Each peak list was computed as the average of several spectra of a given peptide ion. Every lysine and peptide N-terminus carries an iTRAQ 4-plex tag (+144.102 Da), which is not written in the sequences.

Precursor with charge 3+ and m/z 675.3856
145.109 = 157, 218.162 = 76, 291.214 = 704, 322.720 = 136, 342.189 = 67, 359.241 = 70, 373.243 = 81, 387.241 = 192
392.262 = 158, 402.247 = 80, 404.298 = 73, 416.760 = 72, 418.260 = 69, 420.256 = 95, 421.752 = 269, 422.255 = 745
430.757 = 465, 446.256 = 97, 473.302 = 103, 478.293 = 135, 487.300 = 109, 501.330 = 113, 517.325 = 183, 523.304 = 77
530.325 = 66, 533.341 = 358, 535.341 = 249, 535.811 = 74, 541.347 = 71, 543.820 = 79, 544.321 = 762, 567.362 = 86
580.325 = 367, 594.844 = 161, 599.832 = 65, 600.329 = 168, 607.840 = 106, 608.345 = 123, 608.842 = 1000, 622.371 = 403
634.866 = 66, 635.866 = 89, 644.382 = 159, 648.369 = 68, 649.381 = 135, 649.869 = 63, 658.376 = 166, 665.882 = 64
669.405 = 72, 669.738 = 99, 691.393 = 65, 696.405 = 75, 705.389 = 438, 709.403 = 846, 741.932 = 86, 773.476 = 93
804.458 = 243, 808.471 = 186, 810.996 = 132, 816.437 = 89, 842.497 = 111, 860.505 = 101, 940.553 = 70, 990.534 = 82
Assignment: KLNESLNEVSSIMK (prob. 0.99)
Mods: only the fixed ones
Calculated monoisotopic mass: 2023.1349 Da
Matched intensity: 62%
Cleavages seen: 11 of 13
Peak annotations:
* 291.214 = y1
* 422.255 = y2
* 535.341 = y3
* 622.371 = y4
* 709.403 = y5
* 808.471 = y6
* 322.720 = b3++
* 773.476 = b4
* 387.241 = b4++
* 860.505 = b5
* 430.757 = b5++
* 487.300 = b6++
* 544.321 = b7++
* 608.842 = b8++
* 658.376 = b9++
* 517.325 = y3-H2O
* 691.393 = y5-H2O
* 842.497 = b5-H2O
* 421.752 = b5-H2O++
* 478.293 = b6-H2O++
* 535.811 = b7-NH3++
* 599.832 = b8-H2O++
* 600.329 = b8-NH3++
* 649.869 = b9-NH3++
* 145.109 = cleaved tag

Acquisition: The sample was obtained from Plasmodium falciparum. Spectra were acquired by HCD fragmentation.